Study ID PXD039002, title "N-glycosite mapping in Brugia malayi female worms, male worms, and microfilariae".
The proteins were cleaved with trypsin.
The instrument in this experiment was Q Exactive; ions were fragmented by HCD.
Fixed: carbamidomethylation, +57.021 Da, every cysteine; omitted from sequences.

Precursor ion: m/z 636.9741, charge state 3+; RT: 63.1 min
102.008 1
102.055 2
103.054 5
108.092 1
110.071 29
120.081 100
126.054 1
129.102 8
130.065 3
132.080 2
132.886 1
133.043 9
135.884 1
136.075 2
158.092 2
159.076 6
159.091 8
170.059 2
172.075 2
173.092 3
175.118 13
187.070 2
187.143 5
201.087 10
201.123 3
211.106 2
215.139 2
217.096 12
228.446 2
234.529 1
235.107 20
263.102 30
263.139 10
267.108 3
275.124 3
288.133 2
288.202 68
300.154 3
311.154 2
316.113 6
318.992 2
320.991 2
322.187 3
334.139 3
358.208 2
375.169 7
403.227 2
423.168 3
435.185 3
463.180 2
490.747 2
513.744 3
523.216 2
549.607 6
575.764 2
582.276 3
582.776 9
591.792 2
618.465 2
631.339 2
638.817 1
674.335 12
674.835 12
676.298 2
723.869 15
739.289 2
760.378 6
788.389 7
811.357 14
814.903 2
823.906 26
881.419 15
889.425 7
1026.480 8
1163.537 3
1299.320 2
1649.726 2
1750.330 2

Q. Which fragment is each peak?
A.
mz,ion
102.055,imm E
110.071,imm H
120.081,imm F
158.092,y(1)-17
159.076,internal DA-28
173.092,internal AE-28
175.118,y(1)
187.070,internal DA
201.087,internal AE
235.107,a(2)
263.102,b(2)
267.108,internal HE
275.124,internal HH
288.202,y(2)
300.154,internal AEV
316.113,internal DAE
322.187,internal ALH
334.139,b(3)
403.227,y(3)
435.185,a(4)
463.180,b(4)
513.744,y(8)^2+
549.607,y(14)^3+
582.276,y(9)^2+
631.339,y(5)
638.817,y(10)^2+
674.335,y(11)^2+
674.835,y(11)^2+ M+1
723.869,y(12)^2+
760.378,y(6)
788.389,y(13)^2+
811.357,b(14)^2+
814.903,y(14)-18^2+
823.906,y(14)^2+
881.419,y(15)^2+
889.425,y(7)
1026.480,y(8)
1163.537,y(9)

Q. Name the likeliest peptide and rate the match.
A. FDAEVALHHEEVEDLR
Match probability: 99%
Other possibilities: n/a